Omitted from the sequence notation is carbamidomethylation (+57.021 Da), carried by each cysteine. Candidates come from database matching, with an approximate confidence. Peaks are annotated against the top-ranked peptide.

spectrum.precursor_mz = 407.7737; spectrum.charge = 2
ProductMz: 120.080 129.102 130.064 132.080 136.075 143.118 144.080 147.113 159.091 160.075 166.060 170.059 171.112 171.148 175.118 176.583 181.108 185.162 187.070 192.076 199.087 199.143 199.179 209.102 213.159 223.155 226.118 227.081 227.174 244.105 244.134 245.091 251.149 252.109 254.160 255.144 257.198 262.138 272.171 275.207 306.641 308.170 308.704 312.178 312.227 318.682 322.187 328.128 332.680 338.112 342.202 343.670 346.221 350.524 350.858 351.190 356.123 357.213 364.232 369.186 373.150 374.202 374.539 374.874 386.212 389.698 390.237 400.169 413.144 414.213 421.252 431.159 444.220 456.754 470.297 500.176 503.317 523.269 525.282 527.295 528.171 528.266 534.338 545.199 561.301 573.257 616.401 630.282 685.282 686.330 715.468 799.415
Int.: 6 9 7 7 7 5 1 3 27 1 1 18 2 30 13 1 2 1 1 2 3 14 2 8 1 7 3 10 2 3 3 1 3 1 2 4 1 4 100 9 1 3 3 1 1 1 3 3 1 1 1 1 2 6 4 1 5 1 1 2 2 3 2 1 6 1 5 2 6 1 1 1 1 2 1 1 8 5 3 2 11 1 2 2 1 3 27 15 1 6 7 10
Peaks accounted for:
| m/z | ion |
|---|---|
| 129.102 | y(1)-H2O |
| 147.113 | y(1) |
| 171.148 | a(2) |
| 199.143 | b(2) |
| 257.198 | y(2)-H2O |
| 275.207 | y(2) |
| 308.704 | y(5)++ |
| 312.227 | b(3) |
| 342.202 | internal-IID |
| 357.213 | internal-IDK |
| 390.237 | y(3) |
| 470.297 | internal-IIDK |
| 503.317 | y(4) |
| 616.401 | y(5) |
| 715.468 | y(6) |
Best match: VVIIDKK - 99%
Modified residues: none | Formula: C38H71N9O10 | Calculated mass: 813.5324 Da | Mass error: +0.6 ppm | Species: Caenorhabditis elegans | Stretches of unproven order: none

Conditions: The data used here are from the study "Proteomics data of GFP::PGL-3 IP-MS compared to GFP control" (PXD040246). Species of origin: Caenorhabditis elegans. Sample details: material: embryos; treatment: heat stress (26 °C); extract: GFP-Trap immunoprecipitation. The digest was prepared with trypsin. Instrument = Orbitrap Exploris 480; fragmentation = HCD.